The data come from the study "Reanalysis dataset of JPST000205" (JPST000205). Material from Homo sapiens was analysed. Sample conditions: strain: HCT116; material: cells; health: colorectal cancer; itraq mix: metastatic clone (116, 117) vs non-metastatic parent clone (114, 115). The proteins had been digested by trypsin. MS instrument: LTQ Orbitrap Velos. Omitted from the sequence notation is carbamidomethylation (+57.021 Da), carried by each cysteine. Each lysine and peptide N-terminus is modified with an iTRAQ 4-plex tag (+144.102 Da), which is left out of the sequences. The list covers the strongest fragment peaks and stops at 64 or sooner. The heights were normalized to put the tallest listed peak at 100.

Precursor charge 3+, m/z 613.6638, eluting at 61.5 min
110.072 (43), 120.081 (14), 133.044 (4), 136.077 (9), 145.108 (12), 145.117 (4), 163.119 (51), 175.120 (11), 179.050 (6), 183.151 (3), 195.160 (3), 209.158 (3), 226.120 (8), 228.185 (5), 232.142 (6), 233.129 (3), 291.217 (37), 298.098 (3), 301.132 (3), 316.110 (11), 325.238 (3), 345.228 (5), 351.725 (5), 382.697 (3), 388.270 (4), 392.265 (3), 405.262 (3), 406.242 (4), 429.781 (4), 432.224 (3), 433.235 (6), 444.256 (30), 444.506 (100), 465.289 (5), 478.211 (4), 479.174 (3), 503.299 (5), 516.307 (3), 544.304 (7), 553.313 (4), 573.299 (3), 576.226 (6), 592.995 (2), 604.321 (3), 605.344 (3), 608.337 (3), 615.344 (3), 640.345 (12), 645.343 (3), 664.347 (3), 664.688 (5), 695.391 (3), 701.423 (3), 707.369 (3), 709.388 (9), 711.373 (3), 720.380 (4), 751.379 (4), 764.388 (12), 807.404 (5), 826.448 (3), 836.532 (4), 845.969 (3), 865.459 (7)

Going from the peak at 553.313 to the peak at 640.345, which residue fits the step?
gap=87.032; residue=serine (S); residue mass=87.032

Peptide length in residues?
13 amino acid residues.

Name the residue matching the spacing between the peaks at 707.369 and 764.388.
The step is 57.019; glycine (G) has residue mass 57.021 and matches it.

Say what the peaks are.
291.217 [y1]; 406.242 [y2]; 553.313 [y3]; 640.345 [y4]; 865.459 [y6]; 433.235 [y6(2+)]; 544.304 [b3]; 707.369 [b4]; 764.388 [b5]; 382.697 [b5(2+)]; 751.379 [y5-NH3]; 516.307 [a3]; 110.072 [imm(H)]; 120.081 [imm(F)]; 136.077 [imm(Y)]

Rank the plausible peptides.
HYVYGPLPQSFDK [very strong, 99%]

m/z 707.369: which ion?
m/z 707.369 is b4: the first 4 residues (HYVY), charge 1+.